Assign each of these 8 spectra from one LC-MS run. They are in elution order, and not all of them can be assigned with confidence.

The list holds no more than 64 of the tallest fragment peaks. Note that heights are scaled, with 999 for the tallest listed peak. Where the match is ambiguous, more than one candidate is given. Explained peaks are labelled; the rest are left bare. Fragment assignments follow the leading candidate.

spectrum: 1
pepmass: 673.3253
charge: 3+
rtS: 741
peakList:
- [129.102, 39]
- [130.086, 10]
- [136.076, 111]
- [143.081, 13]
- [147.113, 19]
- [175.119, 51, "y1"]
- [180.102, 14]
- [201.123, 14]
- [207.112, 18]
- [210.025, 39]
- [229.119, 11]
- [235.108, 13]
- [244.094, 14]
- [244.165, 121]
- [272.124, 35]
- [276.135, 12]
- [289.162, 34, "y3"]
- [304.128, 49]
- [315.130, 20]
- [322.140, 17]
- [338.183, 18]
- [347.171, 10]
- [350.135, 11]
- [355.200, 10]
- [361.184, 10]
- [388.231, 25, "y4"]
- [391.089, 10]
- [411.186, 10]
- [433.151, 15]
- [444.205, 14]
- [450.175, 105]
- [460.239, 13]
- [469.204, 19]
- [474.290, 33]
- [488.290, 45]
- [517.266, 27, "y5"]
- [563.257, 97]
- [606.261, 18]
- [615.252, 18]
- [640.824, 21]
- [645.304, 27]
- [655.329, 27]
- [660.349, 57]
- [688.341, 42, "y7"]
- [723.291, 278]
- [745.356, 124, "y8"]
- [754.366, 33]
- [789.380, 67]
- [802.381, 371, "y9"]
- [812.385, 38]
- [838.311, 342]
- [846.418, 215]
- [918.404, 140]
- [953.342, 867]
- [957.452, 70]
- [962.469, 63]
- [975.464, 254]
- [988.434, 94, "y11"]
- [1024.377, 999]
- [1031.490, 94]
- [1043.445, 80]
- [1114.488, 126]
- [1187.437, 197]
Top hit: ALLKDATEEGGEGGGNEVGGR at M+2 (0.90)

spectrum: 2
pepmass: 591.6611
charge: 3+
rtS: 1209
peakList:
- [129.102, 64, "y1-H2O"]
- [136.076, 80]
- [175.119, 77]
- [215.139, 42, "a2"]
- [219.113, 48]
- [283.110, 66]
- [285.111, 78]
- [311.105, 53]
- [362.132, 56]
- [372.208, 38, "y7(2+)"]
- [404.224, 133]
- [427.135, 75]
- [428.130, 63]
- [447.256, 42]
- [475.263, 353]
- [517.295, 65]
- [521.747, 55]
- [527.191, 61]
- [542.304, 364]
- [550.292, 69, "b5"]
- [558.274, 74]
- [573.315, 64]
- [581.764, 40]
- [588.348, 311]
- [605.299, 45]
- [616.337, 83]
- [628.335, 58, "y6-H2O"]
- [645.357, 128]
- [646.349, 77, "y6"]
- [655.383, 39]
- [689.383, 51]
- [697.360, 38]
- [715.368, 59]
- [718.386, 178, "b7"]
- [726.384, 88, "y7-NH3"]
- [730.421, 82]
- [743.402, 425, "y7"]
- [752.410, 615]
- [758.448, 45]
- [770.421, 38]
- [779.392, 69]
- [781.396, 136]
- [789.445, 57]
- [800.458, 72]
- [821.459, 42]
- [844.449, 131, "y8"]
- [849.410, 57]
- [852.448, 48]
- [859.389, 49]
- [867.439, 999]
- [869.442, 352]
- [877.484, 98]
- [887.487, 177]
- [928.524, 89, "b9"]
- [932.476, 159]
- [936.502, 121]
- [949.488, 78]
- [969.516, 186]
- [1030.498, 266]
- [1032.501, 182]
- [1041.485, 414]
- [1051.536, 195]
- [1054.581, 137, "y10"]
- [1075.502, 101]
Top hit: IELGHPAPITPNQGSLK at M+1 (0.80)

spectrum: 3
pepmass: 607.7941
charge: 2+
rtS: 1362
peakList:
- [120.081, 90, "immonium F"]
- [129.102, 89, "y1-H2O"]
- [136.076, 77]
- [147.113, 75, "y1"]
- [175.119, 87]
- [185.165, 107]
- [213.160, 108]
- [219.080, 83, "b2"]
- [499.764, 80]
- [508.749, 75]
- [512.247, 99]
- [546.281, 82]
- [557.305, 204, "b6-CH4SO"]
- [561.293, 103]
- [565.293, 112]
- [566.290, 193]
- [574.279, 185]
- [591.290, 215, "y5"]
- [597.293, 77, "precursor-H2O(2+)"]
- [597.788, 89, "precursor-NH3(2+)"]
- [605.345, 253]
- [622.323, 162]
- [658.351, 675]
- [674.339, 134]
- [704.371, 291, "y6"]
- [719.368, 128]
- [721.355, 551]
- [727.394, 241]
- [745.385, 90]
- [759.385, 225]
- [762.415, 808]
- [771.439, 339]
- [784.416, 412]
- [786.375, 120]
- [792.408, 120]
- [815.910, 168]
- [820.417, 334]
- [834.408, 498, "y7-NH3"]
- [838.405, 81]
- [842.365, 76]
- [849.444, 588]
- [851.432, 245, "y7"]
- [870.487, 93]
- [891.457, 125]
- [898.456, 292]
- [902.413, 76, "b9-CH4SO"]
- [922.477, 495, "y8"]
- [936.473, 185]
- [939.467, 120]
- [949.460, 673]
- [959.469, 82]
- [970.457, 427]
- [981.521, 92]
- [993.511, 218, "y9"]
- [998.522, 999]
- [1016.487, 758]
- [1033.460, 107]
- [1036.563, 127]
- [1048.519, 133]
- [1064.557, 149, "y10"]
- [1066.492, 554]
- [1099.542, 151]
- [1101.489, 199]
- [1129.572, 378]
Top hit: M(+15.99)AAAFLC(+57.02)NAVK at M+3 (0.99)

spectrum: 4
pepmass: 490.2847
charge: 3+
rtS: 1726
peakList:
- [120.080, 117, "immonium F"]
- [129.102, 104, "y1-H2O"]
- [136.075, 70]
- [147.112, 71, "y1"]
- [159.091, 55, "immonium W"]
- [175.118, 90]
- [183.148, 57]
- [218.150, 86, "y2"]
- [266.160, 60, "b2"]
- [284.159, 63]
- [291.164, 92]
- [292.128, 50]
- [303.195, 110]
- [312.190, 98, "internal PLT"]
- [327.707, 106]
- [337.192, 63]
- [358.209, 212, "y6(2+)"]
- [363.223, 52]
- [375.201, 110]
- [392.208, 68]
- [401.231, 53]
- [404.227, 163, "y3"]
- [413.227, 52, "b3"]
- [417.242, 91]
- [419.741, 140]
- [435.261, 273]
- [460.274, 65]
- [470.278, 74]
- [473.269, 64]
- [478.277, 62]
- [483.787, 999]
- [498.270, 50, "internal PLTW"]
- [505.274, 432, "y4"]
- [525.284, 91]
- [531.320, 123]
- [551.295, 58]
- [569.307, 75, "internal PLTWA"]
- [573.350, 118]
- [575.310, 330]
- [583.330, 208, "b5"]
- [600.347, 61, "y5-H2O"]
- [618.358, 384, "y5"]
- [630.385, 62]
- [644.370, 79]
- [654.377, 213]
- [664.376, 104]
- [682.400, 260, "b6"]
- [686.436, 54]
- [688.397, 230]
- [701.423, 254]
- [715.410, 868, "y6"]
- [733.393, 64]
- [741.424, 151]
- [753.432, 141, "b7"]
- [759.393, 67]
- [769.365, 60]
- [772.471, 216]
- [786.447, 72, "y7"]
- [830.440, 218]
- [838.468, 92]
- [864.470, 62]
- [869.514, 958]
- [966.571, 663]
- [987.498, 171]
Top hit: KHFLGVAPLTWAK at M+1 (0.99)

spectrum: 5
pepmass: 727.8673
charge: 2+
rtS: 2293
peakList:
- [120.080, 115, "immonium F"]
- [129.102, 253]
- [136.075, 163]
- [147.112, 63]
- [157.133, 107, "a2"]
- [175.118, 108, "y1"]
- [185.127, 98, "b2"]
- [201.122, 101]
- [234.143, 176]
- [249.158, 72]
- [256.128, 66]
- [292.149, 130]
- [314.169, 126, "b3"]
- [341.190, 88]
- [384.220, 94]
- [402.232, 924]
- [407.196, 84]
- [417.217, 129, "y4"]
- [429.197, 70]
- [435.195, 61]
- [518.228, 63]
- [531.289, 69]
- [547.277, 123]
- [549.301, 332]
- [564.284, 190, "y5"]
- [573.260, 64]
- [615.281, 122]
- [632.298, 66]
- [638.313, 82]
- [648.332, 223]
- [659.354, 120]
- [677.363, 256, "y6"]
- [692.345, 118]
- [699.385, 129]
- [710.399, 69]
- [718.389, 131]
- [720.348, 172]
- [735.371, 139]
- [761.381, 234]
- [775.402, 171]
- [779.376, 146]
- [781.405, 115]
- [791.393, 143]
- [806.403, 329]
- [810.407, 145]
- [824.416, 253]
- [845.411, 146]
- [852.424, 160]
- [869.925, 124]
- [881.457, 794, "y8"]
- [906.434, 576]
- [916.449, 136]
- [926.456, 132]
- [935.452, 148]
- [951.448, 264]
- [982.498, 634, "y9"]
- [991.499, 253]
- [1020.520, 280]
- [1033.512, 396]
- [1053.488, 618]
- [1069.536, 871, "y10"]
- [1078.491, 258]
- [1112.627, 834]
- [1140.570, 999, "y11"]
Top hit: ALEASTGFLFGQGR at M+1 (0.99)

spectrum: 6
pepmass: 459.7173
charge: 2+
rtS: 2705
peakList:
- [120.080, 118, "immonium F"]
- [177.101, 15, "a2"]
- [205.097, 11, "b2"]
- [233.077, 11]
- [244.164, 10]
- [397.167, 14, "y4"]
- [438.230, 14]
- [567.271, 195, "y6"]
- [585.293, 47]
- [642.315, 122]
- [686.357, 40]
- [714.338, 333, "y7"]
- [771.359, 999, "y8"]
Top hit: FGFGIVAGE with a sodium ion in place of a proton (+21.982 Da); the site is not settled (0.90)

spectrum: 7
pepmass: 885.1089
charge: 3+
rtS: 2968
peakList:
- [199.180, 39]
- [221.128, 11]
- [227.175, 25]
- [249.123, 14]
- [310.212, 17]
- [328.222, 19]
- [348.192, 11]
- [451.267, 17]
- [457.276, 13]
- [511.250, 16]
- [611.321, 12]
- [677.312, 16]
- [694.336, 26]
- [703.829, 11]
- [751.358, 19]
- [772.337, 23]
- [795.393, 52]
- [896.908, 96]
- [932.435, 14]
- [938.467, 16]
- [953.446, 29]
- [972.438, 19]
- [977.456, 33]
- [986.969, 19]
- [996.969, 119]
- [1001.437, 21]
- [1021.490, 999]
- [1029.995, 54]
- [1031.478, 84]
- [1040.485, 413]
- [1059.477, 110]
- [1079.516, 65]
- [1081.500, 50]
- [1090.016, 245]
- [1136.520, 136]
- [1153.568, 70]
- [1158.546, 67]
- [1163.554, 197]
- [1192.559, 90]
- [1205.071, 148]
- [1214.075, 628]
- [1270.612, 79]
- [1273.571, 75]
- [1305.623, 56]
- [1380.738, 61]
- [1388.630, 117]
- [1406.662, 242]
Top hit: none found

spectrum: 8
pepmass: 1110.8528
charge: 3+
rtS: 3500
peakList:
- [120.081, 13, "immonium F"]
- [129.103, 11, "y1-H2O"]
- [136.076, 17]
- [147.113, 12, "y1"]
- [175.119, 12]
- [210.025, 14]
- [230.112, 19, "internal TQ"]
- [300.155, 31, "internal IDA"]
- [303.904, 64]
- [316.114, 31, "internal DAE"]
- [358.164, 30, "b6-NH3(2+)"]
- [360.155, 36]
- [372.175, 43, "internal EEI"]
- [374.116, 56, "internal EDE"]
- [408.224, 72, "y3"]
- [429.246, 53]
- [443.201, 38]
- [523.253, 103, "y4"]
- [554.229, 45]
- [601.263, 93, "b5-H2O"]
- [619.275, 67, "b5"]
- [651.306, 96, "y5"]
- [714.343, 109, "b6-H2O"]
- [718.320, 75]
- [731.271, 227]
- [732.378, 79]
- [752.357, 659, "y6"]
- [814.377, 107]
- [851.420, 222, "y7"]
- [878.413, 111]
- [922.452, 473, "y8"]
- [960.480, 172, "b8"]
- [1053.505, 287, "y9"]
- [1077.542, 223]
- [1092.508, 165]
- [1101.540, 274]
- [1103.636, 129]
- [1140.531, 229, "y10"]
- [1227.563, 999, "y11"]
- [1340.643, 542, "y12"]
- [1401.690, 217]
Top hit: EKM(+15.99)DVIDLEDEEIDAEVLSSMAVTQDNFK at M+1 (0.90)

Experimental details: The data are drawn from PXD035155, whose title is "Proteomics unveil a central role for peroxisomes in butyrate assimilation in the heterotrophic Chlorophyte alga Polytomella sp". Source organism: Polytomella sp. SAG 198.80. Sample details: strain: SAG 198.80; material: cells; medium: HAP medium with acetate (1 gC/L); time: exponential growth phase. Proteins were cut into peptides with trypsin. The mass spectrometer used for acquisition was Q Exactive HF.